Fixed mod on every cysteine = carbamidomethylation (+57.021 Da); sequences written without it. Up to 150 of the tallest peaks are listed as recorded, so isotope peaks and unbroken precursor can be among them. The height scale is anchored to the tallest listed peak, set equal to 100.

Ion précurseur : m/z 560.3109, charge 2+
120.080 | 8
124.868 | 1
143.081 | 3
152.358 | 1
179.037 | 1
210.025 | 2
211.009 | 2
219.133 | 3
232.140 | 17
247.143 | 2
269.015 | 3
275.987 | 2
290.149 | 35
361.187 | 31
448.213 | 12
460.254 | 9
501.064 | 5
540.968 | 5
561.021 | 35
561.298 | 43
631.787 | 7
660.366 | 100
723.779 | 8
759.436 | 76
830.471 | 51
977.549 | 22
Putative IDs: {"[Carbamyl]-VFAVVITDGR": "leaning, 80%", "something unlisted": "doubtful, 20%"}
Observed mass: 1118.607 Da
Peak identities: y_6 at 660.37, y_7 at 759.44, y_8 at 830.47, b_2 at 290.15, b_3 at 361.19, y_9 at 977.55, y_2 at 232.14, y_4 at 448.21, b_4 at 460.25, imm(F) at 120.08, b_1 at 143.08

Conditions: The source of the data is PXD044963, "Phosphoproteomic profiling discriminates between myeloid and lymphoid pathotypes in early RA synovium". The biological source of the sample is Homo sapiens. The sample: material: synovial tissue biopsy; clinical group: rheumatoid arthritis, myeloid pathotype; treatment: none (treatment-naive); extract: total proteome. Proteins were digested with trypsin. Instrument for these spectra: Q Exactive.